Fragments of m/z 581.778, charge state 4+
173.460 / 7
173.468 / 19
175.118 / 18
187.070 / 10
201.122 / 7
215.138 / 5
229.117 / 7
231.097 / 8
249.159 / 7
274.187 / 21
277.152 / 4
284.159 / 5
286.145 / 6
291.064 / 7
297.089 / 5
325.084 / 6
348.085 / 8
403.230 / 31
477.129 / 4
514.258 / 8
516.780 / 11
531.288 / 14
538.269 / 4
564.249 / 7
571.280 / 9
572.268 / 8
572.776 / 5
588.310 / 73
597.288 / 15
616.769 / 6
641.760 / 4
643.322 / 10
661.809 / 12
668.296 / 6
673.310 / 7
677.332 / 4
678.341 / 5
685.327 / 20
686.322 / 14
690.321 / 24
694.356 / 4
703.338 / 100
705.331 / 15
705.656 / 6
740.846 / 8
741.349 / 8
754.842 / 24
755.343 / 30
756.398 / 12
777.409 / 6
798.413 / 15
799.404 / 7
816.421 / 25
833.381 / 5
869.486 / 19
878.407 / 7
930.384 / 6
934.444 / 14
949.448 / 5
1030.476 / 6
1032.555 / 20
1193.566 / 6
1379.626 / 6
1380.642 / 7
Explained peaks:
175.118 y1+ +R
274.187 y2+ +V
403.230 y3+ +E
531.288 y4+ +Q
588.310 y5+ +G
703.338 y6+ +D
816.421 y7+ +L
643.322 b5+
756.398 b6+ +I
869.486 b7+ +L
1032.555 b8+ +Y
516.780 b8++
1193.566 b9+ +C(cm)
597.288 b9++
661.809 b10++ +E
1379.626 b11+ +G
690.321 b11++
754.842 b12++ +E
514.258 y4-NH3+
571.280 y5-NH3+
286.145 y5-NH3++
685.327 y6-H2O+
686.322 y6-NH3+
798.413 y7-H2O+
799.404 y7-NH3+
187.070 int. EG
201.122 int. LD-CO
229.117 int. LD
291.064 int. C(cm)E
297.089 int. YC(cm)-CO
325.084 int. YC(cm)
348.085 int. C(cm)EG
477.129 int. C(cm)EGE
755.343 b12++ isotope
Best candidate: VKDHYILYC(cm)EGELDGQEVR
Estimated confidence: 99%
PTMs: carboxymethylation on C9; Molecular formula: C101H154N26O35S; Calculated mass: 2323.0791 Da; Backbone bonds with an ion: 14 of 18; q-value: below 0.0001; Order not shown by the fragments: V1-Y5

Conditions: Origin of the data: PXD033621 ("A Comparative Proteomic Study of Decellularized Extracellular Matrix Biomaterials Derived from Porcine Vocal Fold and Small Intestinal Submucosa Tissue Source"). Source organism: Sus scrofa. The sample: material: vocal fold; treatment: native (not decellularized). Proteins were proteolysed with trypsin. Mass spectrometer used: Orbitrap Fusion.